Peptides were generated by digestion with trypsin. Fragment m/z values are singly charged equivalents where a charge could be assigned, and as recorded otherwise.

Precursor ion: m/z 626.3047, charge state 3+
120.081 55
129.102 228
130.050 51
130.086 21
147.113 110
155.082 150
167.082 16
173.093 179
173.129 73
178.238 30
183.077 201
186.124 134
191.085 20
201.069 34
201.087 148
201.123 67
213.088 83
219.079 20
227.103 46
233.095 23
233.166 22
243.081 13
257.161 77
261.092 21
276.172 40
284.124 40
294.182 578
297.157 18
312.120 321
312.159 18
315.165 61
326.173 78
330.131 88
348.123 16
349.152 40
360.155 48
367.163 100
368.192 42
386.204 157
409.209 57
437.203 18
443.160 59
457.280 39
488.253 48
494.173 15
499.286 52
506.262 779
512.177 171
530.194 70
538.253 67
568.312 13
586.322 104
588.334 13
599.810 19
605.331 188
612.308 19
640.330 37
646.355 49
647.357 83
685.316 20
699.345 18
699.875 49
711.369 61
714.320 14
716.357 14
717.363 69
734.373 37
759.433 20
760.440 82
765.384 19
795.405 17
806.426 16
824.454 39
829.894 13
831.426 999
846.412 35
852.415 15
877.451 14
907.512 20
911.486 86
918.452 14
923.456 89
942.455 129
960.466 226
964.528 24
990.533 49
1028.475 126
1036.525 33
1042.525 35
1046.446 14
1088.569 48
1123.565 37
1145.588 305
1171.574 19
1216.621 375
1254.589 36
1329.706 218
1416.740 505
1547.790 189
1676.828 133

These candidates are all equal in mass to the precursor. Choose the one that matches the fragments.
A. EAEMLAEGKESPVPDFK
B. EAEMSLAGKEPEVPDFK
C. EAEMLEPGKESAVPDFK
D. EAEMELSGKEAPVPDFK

B fits best.

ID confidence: very high
Explained peaks:
m/z 120.081: Imm-F
m/z 129.102: y1-H2O
m/z 130.086: y1-NH3
m/z 147.113: y1
m/z 173.093: a2
m/z 173.129: int. SL-CO
m/z 183.077: b2-H2O
m/z 186.124: int. GK
m/z 191.085: int. MS-CO
m/z 201.069: int. MS-H2O
m/z 201.087: b2
m/z 201.123: int. SL
m/z 213.088: int. PD
m/z 219.079: int. MS
m/z 227.103: int. EP
m/z 233.095: int. EM-CO
m/z 243.081: int. EM-H2O
m/z 257.161: int. AGK
m/z 261.092: int. EM
m/z 276.172: y2-H2O
m/z 294.182: y2
m/z 297.157: int. GKE-H2O
m/z 312.120: b3-H2O
m/z 315.165: int. GKE
m/z 326.173: int. PEV
m/z 330.131: b3
m/z 348.123: int. EMS
m/z 360.155: int. PDF
m/z 386.204: int. AGKE
m/z 409.209: y3
m/z 443.160: b4-H2O
m/z 488.253: y4-H2O
m/z 506.262: y4
m/z 530.194: b5-H2O
m/z 538.253: int. PEVPD
m/z 599.810: y11-H2O++
m/z 605.331: y5
m/z 685.316: int. PEVPDF
m/z 699.875: y13-H2O++
m/z 714.320: b7-H2O
m/z 716.357: y6-H2O
m/z 734.373: y6
m/z 765.384: y14-H2O++
m/z 831.426: y7
m/z 942.455: y8-H2O
m/z 960.466: y8
m/z 1028.475: b10-H2O
m/z 1088.569: y9
m/z 1145.588: y10
m/z 1216.621: y11
m/z 1329.706: y12
m/z 1416.740: y13
m/z 1547.790: y14
m/z 1676.828: y15